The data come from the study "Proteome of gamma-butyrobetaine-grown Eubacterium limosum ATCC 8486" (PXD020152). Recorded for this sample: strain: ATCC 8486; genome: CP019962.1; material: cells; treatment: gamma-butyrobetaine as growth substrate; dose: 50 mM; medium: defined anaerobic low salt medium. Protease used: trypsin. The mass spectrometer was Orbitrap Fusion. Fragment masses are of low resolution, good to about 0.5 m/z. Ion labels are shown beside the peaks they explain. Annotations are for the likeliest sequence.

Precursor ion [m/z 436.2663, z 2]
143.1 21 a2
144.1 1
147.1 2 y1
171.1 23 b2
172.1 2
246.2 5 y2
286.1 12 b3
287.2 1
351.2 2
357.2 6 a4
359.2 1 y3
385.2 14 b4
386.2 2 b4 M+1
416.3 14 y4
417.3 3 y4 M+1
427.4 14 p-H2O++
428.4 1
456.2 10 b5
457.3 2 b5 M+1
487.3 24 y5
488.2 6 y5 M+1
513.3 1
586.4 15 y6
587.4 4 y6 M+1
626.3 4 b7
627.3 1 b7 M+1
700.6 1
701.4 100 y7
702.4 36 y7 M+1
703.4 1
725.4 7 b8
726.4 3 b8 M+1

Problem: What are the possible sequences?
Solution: {"GIDVAGIVK": "99%"}

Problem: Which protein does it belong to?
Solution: GGGtGRT protein (B2M23_11425, A0AAC9W3C5), residues 37 to 45.

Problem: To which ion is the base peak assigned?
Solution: mz=701.4; ion=y7; description=the last 7 residues (DVAGIVK), charge 1+